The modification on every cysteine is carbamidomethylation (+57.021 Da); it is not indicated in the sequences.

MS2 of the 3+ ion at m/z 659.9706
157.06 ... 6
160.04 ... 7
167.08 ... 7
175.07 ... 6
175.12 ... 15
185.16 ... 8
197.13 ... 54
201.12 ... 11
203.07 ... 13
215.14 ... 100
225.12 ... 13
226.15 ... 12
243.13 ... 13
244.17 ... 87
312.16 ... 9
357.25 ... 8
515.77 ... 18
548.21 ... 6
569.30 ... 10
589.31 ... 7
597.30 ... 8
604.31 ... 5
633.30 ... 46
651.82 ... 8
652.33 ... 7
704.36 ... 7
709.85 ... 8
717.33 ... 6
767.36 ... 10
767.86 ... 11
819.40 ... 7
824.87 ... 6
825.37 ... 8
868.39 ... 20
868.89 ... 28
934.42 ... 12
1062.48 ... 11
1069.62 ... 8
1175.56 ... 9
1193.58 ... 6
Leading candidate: EISN[Deamidated]N[Deamidated]DKLQDDSEMLPK
Certainty: 99%
PTMs: deamidation on N4 and deamidation on N5 | Formula: C81H132N20O35S | Monoisotopic mass: 1976.8885 Da | Precursor mass error: +0.8 ppm | Intensity explained: 65% | Bond coverage: 12 of 16 | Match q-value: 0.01 | Protein match: Nibrin (NBN, O60934) | Residues: 636-652 | Observed mass: 1976.890 Da
Fragment annotation: 244.17: y2; 357.25: y3; 704.36: y6; 819.40: y7; 934.42: y8; 1062.48: y9; 1175.56: y10; 652.33: y11^2; 709.85: y12^2; 767.36: y13^2; 824.87: y14^2; 868.39: y15^2; 243.13: b2; 226.15: y2-H2O; 225.12: b2-H2O; 312.16: b3-H2O; 215.14: a2; 175.07: int. SN[Deamidated]-CO; 201.12: int. IS; 203.07: int. SN[Deamidated]; 767.86: y13^2 isotope; 825.37: y14^2 isotope; 868.89: y15^2 isotope

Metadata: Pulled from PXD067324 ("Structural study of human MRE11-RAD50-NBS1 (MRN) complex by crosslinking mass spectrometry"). The sample was taken from Homo sapiens. Experimental condition: material: purified recombinant MRN complex with ATM and DNA; strain: Expi293F (expression host); treatment: BS3 crosslinking with 80 bp dsDNA, ATP and ATM; extract: in-gel trypsin digest. Digest: trypsin. Acquisition instrument: Orbitrap Exploris 480. Processing: isotope clusters collapsed and converted to charge 1; other peaks left as measured.